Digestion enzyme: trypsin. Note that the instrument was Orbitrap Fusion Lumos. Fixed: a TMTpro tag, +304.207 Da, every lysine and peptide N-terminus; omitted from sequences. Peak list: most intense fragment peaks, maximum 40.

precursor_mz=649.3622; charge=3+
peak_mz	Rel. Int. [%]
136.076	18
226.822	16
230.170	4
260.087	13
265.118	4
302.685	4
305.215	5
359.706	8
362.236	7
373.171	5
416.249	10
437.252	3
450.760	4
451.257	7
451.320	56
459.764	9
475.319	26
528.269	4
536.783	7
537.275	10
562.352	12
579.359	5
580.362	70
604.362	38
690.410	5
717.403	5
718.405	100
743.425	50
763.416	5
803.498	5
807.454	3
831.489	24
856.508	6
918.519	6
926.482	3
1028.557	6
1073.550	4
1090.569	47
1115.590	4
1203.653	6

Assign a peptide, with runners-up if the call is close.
{"GLENLSGDLYEK": "secure"}

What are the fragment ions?
ion	m/z
y1	451.320
y2	580.362
y3	743.425
y4	856.508
y6	1028.557
y7	1115.590
b1	362.236
b2	475.319
b3	604.362
b4	718.405
b5	831.489
b6	918.519
b8	1090.569
b9	1203.653
y2-H2O	562.352
b8-NH3	1073.550
a4	690.410
a5	803.498
int. SGD	260.087
int. LSGD	373.171
imm(Y)	136.076
tag ion	305.215

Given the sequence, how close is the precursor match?
Taking 649.3624 as the calculated m/z, the error equals -0.3 ppm.